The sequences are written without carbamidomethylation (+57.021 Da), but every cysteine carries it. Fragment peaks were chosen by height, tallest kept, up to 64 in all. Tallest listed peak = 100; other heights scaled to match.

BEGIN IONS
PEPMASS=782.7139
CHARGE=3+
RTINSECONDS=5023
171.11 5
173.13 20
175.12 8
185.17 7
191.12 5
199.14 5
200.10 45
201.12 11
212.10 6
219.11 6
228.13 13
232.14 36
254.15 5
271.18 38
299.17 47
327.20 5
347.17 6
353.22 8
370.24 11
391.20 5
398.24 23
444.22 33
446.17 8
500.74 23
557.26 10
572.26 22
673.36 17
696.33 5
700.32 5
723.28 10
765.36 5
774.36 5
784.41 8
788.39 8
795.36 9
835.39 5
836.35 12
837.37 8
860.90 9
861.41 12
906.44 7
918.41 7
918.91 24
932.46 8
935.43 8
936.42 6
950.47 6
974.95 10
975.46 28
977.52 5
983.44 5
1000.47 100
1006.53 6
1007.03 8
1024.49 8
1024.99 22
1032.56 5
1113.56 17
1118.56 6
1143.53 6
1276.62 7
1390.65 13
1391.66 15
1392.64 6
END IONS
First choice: AGAVVIDCGINYIPDDTKPN(deam)GR
Confidence: 99%
Calculated monoisotopic mass: 2345.1322 Da
Error: -5.2 ppm
Intensity explained: 60%
Bond coverage: 14 of 21
Precursor neutral mass: 2345.120 Da
Ions assigned:
175.12: y1
232.14: y2
347.17: y3
444.22: y4
673.36: y6
788.39: y7
1000.47: y9
500.74: y9^2
1276.62: y11
1390.65: y12
860.90: y15^2
918.41: y16^2
974.95: y17^2
1024.49: y18^2
200.10: b3
299.17: b4
398.24: b5
983.44: y9-NH3
271.18: a4
370.24: a5
171.11: int(AV)
199.14: int(VV)
228.13: int(IN)
327.20: int(TKP)
391.20: int(INY)
446.17: int(IDCG)
861.41: y15^2 isotope
1391.66: y12 isotope

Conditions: The material is from Cricetulus griseus. Recorded for this sample: strain: CHO-K1 (monoclonal antibody producing); material: cells; medium: SFM-II; treatment: temperature shift to 31 °C. The digesting enzyme was trypsin. Tandem mass spectra were obtained on Orbitrap Eclipse by means of HCD fragmentation.